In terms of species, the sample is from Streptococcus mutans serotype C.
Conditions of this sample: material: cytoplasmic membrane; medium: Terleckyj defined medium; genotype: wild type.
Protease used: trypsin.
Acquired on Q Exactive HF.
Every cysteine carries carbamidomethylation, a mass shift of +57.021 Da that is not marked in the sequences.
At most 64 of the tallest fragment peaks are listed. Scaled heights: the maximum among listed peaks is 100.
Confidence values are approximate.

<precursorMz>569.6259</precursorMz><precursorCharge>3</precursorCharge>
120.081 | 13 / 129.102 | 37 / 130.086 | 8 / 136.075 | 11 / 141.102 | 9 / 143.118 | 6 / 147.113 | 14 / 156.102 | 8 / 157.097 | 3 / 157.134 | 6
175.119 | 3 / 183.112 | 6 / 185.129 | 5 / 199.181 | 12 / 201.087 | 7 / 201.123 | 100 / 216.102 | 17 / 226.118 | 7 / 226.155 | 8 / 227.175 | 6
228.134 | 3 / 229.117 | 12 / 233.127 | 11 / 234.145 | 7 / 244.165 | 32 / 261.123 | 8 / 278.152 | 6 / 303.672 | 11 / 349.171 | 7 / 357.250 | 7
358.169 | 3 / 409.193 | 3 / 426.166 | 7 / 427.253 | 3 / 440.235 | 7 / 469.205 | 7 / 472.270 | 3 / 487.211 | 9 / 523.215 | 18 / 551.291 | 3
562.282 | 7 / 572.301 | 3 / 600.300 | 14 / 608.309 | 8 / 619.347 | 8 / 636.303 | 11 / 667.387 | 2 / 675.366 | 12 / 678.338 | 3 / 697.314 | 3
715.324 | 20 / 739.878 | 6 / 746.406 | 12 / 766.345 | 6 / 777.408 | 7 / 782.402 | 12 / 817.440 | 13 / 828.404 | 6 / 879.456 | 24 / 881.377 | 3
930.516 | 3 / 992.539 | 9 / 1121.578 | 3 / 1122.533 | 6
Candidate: DIGGDKELPYFDLPK
Reliability: high
Calculated monoisotopic mass: 1705.8563 Da
Matched intensity: 62%
Bond coverage: 10 of 14
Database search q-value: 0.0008
Protein match: Phosphoenolpyruvate-protein phosphotransferase (ptsI, P45595)
Observed mass: 1705.856 Da
Specificity: one end was not made by the enzyme
Fragment assignments:
120.08: immonium F
129.10: y1-H2O
130.09: y1-NH3
136.08: immonium Y
147.11: y1
201.12: a2
226.16: y2-H2O
228.13: int. IGG
229.12: b2
233.13: int. PY-CO
244.17: y2
261.12: int. PY
357.25: y3
358.17: b7^2
426.17: int. YFD
440.24: y7^2
472.27: y4
523.22: int. PYFD
619.35: y5
636.30: int. PYFDL
697.31: b7-H2O
715.32: b7
739.88: y13^2
782.40: y6
828.40: b8
879.46: y7
992.54: y8
1121.58: y9